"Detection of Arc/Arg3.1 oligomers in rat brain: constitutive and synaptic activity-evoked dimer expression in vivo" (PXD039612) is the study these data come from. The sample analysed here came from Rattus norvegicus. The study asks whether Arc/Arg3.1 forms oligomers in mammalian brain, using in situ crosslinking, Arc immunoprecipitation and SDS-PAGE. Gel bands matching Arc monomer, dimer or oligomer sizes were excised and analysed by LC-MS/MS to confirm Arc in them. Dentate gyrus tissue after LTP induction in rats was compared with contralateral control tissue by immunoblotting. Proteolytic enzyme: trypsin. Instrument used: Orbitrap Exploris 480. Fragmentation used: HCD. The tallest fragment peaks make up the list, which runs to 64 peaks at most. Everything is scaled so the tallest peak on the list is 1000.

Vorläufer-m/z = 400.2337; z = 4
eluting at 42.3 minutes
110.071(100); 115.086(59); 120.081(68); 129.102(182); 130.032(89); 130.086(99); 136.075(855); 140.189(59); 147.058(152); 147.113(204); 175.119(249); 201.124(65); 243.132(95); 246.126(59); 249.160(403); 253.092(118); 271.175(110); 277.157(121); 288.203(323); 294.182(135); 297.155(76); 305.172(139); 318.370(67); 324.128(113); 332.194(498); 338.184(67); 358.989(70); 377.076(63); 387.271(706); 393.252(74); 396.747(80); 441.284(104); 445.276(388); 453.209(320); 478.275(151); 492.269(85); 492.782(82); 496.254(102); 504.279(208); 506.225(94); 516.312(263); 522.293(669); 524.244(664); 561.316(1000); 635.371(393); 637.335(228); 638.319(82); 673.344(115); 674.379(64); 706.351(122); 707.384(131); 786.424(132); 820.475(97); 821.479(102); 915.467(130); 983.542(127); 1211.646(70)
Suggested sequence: KKLYC[+71.0371]IYVAIGQK (confidence 65%)
Observed mass: 1596.906 Da
Explained peaks: 129.10: b2^2; 130.09: y1-NH3; 136.08: imm. Y; 147.11: y1; 332.19: y3; 445.28: y4; 492.27: b7^2; 516.31: y5; 707.38: b5; 820.48: b6; 821.48: b6 M+1; 983.54: b7